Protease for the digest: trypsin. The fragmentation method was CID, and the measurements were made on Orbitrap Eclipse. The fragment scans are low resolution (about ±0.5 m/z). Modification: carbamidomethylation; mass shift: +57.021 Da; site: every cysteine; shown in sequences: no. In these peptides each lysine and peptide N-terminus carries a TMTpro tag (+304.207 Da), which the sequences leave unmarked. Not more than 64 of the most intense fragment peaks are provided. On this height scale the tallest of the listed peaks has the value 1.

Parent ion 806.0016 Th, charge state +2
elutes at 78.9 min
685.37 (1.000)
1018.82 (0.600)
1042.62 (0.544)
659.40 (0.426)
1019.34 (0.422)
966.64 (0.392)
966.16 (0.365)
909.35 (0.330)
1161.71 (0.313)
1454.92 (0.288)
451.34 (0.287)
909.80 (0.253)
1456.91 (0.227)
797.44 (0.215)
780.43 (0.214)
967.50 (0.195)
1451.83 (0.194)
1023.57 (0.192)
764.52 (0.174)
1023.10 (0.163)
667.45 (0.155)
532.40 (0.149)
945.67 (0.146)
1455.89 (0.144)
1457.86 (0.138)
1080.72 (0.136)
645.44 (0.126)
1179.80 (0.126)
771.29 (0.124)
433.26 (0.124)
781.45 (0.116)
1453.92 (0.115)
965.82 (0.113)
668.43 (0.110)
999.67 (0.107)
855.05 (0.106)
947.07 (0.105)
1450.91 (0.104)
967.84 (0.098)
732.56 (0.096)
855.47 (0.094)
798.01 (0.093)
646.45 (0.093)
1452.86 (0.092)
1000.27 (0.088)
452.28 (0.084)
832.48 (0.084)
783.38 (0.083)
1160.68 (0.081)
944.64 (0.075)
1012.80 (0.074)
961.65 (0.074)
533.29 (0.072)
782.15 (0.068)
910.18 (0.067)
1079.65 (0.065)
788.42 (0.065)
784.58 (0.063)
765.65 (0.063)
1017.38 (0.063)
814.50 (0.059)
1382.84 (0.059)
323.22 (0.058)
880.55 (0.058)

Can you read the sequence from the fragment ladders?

Precursor m/z 806.0016, charge 2+, neutral mass 1609.989 Da.

y series, read from the C-terminus, beginning at water plus a proton (19.018):
y1 451.34: +432.32 = K(+304.21)
y3 667.45: +216.11 = a gap that could be D + T, or E + S
y4 780.43: +112.98 = L/I
y? 966.64: +186.21 = a gap that could be W, or A + D, or E + G, or S + V
y? 1079.65: +113.01 = L/I
The whole peptide (MH+) lies 531.35 above the last y ion, matching a gap that could be A + R, or L/I + N, or Q + V, after taking off the terminal +304.21

The b series goes from the N-terminus, and its starting value is a proton (1.007):
b1 433.26: +432.25 = Q with the terminal +304.21
b2 532.40: +99.14 = V
b3 645.44: +113.04 = L/I
b4 732.56: +87.12 = S
b6 944.64: +212.08 = a gap that could be D + P, or L/I + V
b8 1160.68: +216.04 = a gap that could be D + T, or E + S
Last b ion to MH+ minus water: 432.31 = K(+304.21)

From b 732.56, y 780.43 and the neutral mass: 99.01 = V

What the steps support is QVLSVL[216.04]K; they leave the rest open. Leu and Ile weigh the same, so both are written L.

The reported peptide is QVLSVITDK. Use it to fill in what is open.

TD weighs 216.075, for the gap of 216.04.
Calculated mass 1609.990 Da; observed 1609.989 Da.

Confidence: 99%
Peak assignments: 451.34 [y1]; 667.45 [y3]; 780.43 [y4]; 966.64 [y6]; 1079.65 [y7]; 433.26 [b1]; 532.40 [b2]; 645.44 [b3]; 732.56 [b4]; 944.64 [b6]; 1160.68 [b8]; 1161.71 [y8-NH3]; 814.50 [b5-NH3]; 452.28 [y1 isotope]; 781.45 [y4 isotope]; 967.50 [y6 isotope]